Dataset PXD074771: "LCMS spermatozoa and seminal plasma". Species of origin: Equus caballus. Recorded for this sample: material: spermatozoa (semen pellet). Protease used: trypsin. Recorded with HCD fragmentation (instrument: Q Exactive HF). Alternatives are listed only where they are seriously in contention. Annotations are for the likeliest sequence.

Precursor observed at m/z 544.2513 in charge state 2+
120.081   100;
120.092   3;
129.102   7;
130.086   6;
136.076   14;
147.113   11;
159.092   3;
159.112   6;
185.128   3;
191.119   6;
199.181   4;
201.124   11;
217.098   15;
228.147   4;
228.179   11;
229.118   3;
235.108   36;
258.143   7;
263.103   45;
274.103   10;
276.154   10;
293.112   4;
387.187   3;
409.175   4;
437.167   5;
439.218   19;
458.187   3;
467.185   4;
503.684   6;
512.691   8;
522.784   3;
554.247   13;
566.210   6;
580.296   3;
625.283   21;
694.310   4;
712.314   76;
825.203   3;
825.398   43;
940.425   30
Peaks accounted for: [(120.081, "imm. F"), (129.102, "y1-H2O"), (130.086, "y1-NH3"), (136.076, "imm. Y"), (147.113, "y1"), (201.124, "internal IS"), (229.118, "internal DI"), (235.108, "a2"), (258.143, "y2-H2O"), (263.103, "b2"), (274.103, "internal SAD"), (276.154, "y2"), (293.112, "internal YE"), (387.187, "internal DISA"), (437.167, "internal SADY"), (439.218, "y3"), (554.247, "y4"), (625.283, "y5"), (694.310, "y6-H2O"), (712.314, "y6"), (825.398, "y7"), (940.425, "y8")]
Likeliest peptide: FDISADYEK
Estimated probability: 0.99
Modified residues: none
Precursor error: +1.0 ppm
Share of listed intensity explained: 83%
Bonds covered: 8 of 8
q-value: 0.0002
Protein: Prominin 1 (PROM1, A0A9L0TQC0)
Protein's organism: Equus caballus
Precursor neutral mass: 1086.488 Da